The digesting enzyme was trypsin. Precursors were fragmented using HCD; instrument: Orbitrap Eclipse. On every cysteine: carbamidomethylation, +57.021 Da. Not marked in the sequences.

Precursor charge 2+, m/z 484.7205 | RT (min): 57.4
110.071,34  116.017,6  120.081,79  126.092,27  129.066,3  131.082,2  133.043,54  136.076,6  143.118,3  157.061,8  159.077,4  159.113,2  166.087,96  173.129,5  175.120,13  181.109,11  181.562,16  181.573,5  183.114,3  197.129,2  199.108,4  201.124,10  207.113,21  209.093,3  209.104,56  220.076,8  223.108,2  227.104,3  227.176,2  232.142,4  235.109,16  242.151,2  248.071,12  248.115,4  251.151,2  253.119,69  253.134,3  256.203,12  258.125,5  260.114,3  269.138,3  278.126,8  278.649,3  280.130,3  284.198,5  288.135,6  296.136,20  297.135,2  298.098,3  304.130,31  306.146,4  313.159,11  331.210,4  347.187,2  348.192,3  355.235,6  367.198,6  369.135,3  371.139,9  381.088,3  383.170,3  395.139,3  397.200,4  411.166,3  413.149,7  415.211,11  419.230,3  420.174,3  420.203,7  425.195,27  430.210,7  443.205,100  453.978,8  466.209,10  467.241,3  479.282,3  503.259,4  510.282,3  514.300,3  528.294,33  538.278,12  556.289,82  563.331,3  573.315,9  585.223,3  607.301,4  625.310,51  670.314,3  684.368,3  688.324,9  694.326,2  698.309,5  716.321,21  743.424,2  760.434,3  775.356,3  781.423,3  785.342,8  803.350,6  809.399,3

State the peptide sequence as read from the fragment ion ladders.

Precursor (2+) at m/z 484.7205: neutral mass 967.426 Da.

We read the y series from the C-terminus, starting from water plus a proton (19.018):
y1 166.087: +147.069 = F
y2 253.119: +87.032 = S
y3 413.149: +160.030 = C(+57.02)
Final y -> MH+: 555.28 = an open gap

Reading from the N-terminal end, the b series starts at a proton (1.007):
b2 209.104: +208.097 = a mass that would fit A + H
b3 296.136: +87.032 = S
b4 443.205: +147.069 = F
b5 556.289: +113.084 = L/I
b6 716.321: +160.032 = C(+57.02)
b7 803.350: +87.029 = S
What remains between the final b ion and the whole peptide (MH+, less water)? 147.07 = F

The steps fix [208.097 Da]SFLCSF, where a mass stands for residues that they leave open. Mass does not tell L from I, so L stands for either.

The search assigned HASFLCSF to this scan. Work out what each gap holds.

HA accounts for the 208.097 gap (calc. 208.096).
Peptide mass: 967.422 Da (calculated).

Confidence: very high
Explained peaks:
immonium H	110.071
immonium F	120.081
int AS-CO	131.082
immonium C(cam)	133.043
int AS	159.077
y1	166.087
a2	181.109
b2	209.104
int CS-CO	220.076
y2-H2O	235.109
int CS	248.071
y2	253.119
b3-H2O	278.126
b5^2+	278.649
int ASF-H2O	288.135
b3	296.136
int ASF	306.146
int SFL	348.192
y3-H2O	395.139
y3	413.149
a4	415.211
int ASFL	419.230
b4-H2O	425.195
b4	443.205
a5	528.294
b5-H2O	538.278
b5	556.289
a6	688.324
b6-H2O	698.309
b6	716.321
a7	775.356
b7-H2O	785.342
b7	803.350